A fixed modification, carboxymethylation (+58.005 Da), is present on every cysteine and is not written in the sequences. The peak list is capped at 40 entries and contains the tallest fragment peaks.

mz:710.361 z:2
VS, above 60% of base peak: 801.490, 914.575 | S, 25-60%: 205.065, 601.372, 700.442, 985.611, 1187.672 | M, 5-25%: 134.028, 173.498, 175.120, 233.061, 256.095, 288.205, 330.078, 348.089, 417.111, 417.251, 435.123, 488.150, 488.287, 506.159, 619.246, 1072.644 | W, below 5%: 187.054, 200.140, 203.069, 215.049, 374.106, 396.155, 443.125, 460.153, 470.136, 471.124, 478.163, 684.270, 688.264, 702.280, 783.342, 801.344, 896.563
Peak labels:
801.490 → y7
914.575 → y8
601.372 → y5
700.442 → y6
985.611 → y9
1187.672 → y11
205.065 → a2
488.287 → y4
1072.644 → y10
348.089 → b3
506.159 → b5
233.061 → b2
488.150 → b5-H2O
288.205 → y2
417.251 → y3
417.111 → b4-H2O
435.123 → b4
134.028 → a1
175.120 → y1
330.078 → b3-H2O
619.246 → b6
702.280 → b7-H2O
801.344 → b8-H2O
478.163 → a5
215.049 → b2-H2O
896.563 → y8-H2O
203.069 → internal-DS
Peptide: CADSALTVLAELR (very high, 99%)
Explained intensity: 90%; Taxon: Sus scrofa; Order taken from the database: C1-A2

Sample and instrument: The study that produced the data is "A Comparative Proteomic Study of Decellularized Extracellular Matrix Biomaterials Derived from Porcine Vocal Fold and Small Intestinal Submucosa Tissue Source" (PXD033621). The sample derives from Sus scrofa. Sample details: material: vocal fold; treatment: decellularized. The digesting enzyme was trypsin. The instrument was Orbitrap Fusion.